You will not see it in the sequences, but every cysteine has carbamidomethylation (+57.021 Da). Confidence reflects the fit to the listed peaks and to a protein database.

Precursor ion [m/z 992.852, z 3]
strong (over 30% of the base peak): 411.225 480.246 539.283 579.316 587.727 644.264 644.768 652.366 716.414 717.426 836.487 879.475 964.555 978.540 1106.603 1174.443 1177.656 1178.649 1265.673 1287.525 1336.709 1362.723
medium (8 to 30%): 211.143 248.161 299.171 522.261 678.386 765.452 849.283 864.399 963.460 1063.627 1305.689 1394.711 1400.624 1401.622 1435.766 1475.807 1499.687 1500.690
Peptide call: DGPPLVVGMGKDEVFVASDVQALIQYTK
Est. probability: 0.99
Chemical formula: C134H214N32O42S | Calculated monoisotopic mass: 2975.5314 Da | Share of listed intensity explained: 43% | Bond coverage: 17 of 27 | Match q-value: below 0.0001 | From protein: Glutamine--fructose-6-phosphate aminotransferase [isomerizing] (glmS, A0A1Z3N4T2) | Neutral mass: 2975.534 Da | Stretches of unproven order: D1-P4, G8-V14, T27-K28
Fragment annotation: 248.161 -> y2, 411.225 -> y3, 539.283 -> y4, 652.366 -> y5, 765.452 -> y6, 836.487 -> y7, 964.555 -> y8, 1063.627 -> y9, 1178.649 -> y10, 1265.673 -> y11, 1336.709 -> y12, 1435.766 -> y13, 1305.689 -> y24++, 480.246 -> b5, 579.316 -> b6, 678.386 -> b7, 1394.711 -> b14, 522.261 -> y4-NH3, 211.143 -> int PL, 299.171 -> int VQA

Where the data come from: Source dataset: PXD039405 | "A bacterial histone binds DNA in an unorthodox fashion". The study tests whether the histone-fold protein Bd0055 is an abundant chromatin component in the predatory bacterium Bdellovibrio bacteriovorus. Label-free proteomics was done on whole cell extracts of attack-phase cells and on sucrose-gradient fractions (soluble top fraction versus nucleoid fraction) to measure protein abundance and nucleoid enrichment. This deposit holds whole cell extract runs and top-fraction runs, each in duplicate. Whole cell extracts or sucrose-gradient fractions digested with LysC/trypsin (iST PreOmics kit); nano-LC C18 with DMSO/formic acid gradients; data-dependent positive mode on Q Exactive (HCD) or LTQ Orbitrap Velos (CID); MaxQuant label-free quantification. Sample details: organism: Bdellovibrio bacteriovorus; material: cells; extract: whole cell extract; method: Q Exactive, HCD, 120 min gradient. Enzymatic digestion was performed using trypsin. For these spectra the fragmentation method was HCD.